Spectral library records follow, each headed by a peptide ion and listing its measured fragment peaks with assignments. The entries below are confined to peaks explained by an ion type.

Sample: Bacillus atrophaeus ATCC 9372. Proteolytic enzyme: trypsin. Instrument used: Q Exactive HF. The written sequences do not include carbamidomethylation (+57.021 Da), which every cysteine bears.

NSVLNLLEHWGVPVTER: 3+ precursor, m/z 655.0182
1322.664 11.0 <y11>
1263.631 4.9 <b11>
1209.598 25.1 <y10>
1080.558 36.8 <y9>
1062.564 10.4 <y9-H2O>
943.497 63.7 <y8>
925.003 6.8 <y16++>
881.490 22.5 <y15++>
831.950 58.8 <y14++>
823.435 5.1 <y14-NH3++>
775.412 34.2 <y13++>
757.418 78.0 <y7>
718.886 13.5 <y12++ isotope>
718.384 13.4 <y12++>
700.391 10.0 <y6>
661.845 13.3 <y11++>
601.329 100.0 <y5>
540.783 27.2 <y9++>
504.274 5.3 <y4>
470.260 4.7 <int NLLE>
405.207 10.2 <y3>
380.191 5.6 <int LEH>
341.219 17.7 <int LNL>
327.201 9.1 <int VLN>
301.152 32.9 <b3>
284.123 7.4 <b3-NH3>
283.139 27.8 <b3-H2O>
273.155 6.6 <a3>
228.133 22.4 <int LN>
213.159 5.9 <int VL>
202.082 30.7 <b2>
201.122 6.4 <int VT>
200.139 6.1 <int LN-CO>
185.164 6.9 <int VL-CO>
184.071 9.4 <b2-H2O>
175.119 18.3 <y1>
174.087 27.6 <a2>
159.092 5.0 <imm W>
Estimated confidence: 99%

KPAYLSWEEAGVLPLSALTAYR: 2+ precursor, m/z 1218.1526
2307.198 4.0 <y21>
2210.147 8.7 <y20>
2139.112 16.8 <y19>
1976.037 19.6 <y18>
1862.971 53.0 <y17>
1845.951 3.5 <y17-NH3>
1812.932 2.8 <b17>
1775.932 33.7 <y16>
1589.848 46.6 <y15>
1572.818 3.1 <y15-NH3>
1571.832 3.0 <y15-H2O>
1460.805 40.6 <y14>
1444.744 34.7 <b13>
1314.636 3.3 <b12-NH3>
1313.661 3.3 <b12-H2O>
1260.727 65.0 <y12>
1232.586 9.7 <b11>
1209.152 46.3 <parent-H2O++>
1175.570 25.2 <b10>
1157.549 3.9 <b10-H2O>
1154.098 4.0 <y21++>
1147.582 2.2 <a10>
1104.647 64.0 <y10>
1086.517 3.8 <b9-H2O>
991.555 100.0 <y9>
975.493 22.3 <b8>
974.521 3.5 <y9-NH3>
958.464 3.1 <b8-NH3>
957.475 3.9 <b8-H2O>
894.499 2.6 <y8>
846.450 22.0 <b7>
829.416 1.8 <b7-NH3>
828.434 5.4 <b7-H2O>
781.420 11.4 <y7>
694.385 8.0 <y6>
660.372 19.8 <b6>
642.361 2.9 <b6-H2O>
632.372 2.2 <a6>
623.349 9.2 <y5>
573.338 35.7 <b5>
545.344 6.6 <a5>
532.273 7.3 <int PAYLS>
510.265 10.2 <y4>
460.254 17.8 <b4>
445.244 11.4 <int PAYL>
442.246 3.4 <b4-H2O>
409.218 7.2 <y3>
338.181 6.7 <y2>
332.160 22.3 <int PAY>
297.192 9.3 <b3>
280.165 2.6 <b3-NH3>
279.181 17.3 <b3-H2O>
226.155 11.8 <b2>
209.129 2.4 <b2-NH3>
198.161 2.0 <a2>
175.118 15.2 <y1>
169.097 5.7 <int PA>
Estimated confidence: 99%

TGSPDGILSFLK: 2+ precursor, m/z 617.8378
1076.597 5.5 <y10>
989.565 50.2 <y9>
971.550 4.6 <y9-H2O>
892.512 40.4 <y8>
777.485 44.4 <y7>
720.469 3.8 <y6>
610.281 4.1 <b7-H2O>
607.382 33.4 <y5>
538.802 8.8 <y10++>
529.796 14.2 <y10-H2O++>
495.286 83.5 <y9++>
494.297 23.7 <y4>
486.279 6.4 <y9-H2O++>
407.264 7.4 <y3>
383.192 10.1 <int PDGI>
348.191 3.0 <int LSF>
330.180 3.3 <int LSF-H2O>
270.108 8.3 <int PDG>
260.196 13.5 <y2>
246.107 24.7 <b3>
242.184 2.9 <y2-H2O>
228.098 5.9 <b3-H2O>
218.113 8.7 <a3>
213.086 18.4 <int PD>
201.123 6.1 <int LS>
185.091 15.5 <int SP>
173.128 12.0 <int LS-CO>
171.112 4.3 <int GI>
159.077 59.5 <b2>
157.097 6.9 <int SP-CO>
147.112 31.5 <y1>
145.060 5.6 <int GS>
143.118 6.7 <int GI-CO>
131.081 12.7 <a2>
130.086 16.9 <y1-NH3>
129.102 30.7 <y1-H2O>
120.081 34.7 <imm F>
86.097 100.0 <imm L/I>
Estimated confidence: 99%

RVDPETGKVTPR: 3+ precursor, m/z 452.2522
758.448 46.5 <y7>
755.369 21.0 <b7>
657.403 18.5 <y6>
600.382 7.9 <y5>
597.300 38.2 <b5>
492.776 29.1 <y9++>
472.286 75.6 <y4>
468.253 18.8 <b4>
446.579 12.7 <parent-NH3+++>
446.247 12.4 <parent-H2O+++>
442.242 8.8 <b8++>
379.726 23.9 <y7++>
373.221 32.8 <y3>
371.203 100.0 <b3>
272.172 12.1 <y2>
255.143 7.7 <y2-NH3>
175.118 17.5 <y1>
120.081 11.3 <b2-NH3++>
101.108 11.1 <imm K>
Estimated confidence: 99%

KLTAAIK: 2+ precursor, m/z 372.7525
616.400 10.1 <y6>
598.393 2.2 <b6>
503.319 23.4 <y5>
485.308 6.3 <b5>
468.280 6.4 <b5-NH3>
402.269 3.2 <y4>
364.238 15.5 <parent-NH3++>
363.750 1.7 <parent-H2O++>
357.213 12.7 <int LTAA>
331.232 5.9 <y3>
326.210 1.3 <b3-NH3>
286.177 1.5 <int LTA>
268.165 2.5 <int LTA-H2O>
260.196 7.4 <y2>
244.129 11.6 <int TAA>
242.186 3.4 <b2>
225.160 4.0 <b2-NH3>
224.177 1.1 <b2-H2O>
214.190 1.8 <a2>
147.113 25.5 <y1>
130.086 18.0 <y1-NH3>
129.102 56.1 <y1-H2O>
101.108 4.2 <a1>
86.097 20.2 <imm L/I>
84.081 100.0 <imm K-NH3>
Estimated confidence: 99%

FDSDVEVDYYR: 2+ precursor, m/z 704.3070
1260.539 18.6 <y10>
1145.507 45.1 <y9>
1058.474 20.8 <y8>
943.451 38.2 <y7>
844.381 80.7 <y6>
826.377 8.8 <y6-H2O>
715.340 39.6 <y5>
698.316 3.2 <y5-NH3>
616.272 27.6 <y4>
501.246 36.7 <y3>
465.159 18.5 <b4>
447.146 12.4 <b4-H2O>
350.134 8.6 <b3>
338.182 7.3 <y2>
332.120 3.4 <b3-H2O>
321.154 3.8 <y2-NH3>
318.092 10.0 <int DSD>
302.135 6.2 <int SDV>
300.081 6.6 <int DSD-H2O>
263.102 51.4 <b2>
235.107 37.9 <a2>
229.118 6.6 <int VE>
215.102 3.8 <int DV>
203.066 7.2 <int DS>
201.123 4.1 <int VE-CO>
187.108 4.4 <int DV-CO>
175.118 19.3 <y1>
158.092 3.9 <y1-NH3>
136.076 9.2 <imm Y>
120.081 100.0 <imm F>
Estimated confidence: 99%